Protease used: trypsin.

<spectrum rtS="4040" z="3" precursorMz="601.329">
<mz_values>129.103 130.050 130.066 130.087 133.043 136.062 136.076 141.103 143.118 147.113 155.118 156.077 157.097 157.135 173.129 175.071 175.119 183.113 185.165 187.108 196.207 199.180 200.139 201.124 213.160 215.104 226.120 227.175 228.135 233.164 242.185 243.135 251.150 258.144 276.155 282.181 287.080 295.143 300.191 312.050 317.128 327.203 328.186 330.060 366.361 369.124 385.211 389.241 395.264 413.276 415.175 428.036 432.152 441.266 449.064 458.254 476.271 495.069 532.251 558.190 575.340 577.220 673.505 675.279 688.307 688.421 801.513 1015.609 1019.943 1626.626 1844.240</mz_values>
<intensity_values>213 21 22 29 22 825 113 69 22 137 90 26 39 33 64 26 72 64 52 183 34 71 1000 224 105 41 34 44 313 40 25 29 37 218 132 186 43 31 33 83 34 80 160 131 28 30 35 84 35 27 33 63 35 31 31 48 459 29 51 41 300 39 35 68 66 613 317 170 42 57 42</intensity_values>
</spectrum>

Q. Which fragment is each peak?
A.
ion	m/z
y1	147.11
y2	276.16
y3	389.24
y4	476.27
y5	575.34
y6	688.42
y7	801.51
y9	1015.61
b2	228.14
b3	327.20
b7	688.31
y1-18	129.10
y1-17	130.09
y2-18	258.14
y2-17^2+	130.07
a2	200.14
internal VG	157.10
internal SL-28	173.13
internal SL-18	183.11
internal IV-28	185.17
internal VS	187.11
internal LL-28	199.18
internal SL	201.12
internal IV	213.16
internal VD	215.10
internal LL	227.18
internal LE	243.14
internal LVS-18	282.18
internal LVS	300.19
internal C(cam)GV	317.13
internal DVL	328.19
internal LLVS	413.28
internal C(cam)GVD	432.15
Imm-C(cam)	133.04

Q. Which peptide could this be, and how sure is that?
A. NIVGSC(cam)GVDVLLVSLEK
Est. probability: 0.99
Not ruled out: none

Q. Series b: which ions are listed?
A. b2, b3 and b7.

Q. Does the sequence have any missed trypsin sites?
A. No missed sites.

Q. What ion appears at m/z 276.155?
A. m/z 276.155 is identified as y2, representing the last 2 residues (EK), charge 1+.

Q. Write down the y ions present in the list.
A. y1, y2, y3, y4, y5, y6, y7 and y9.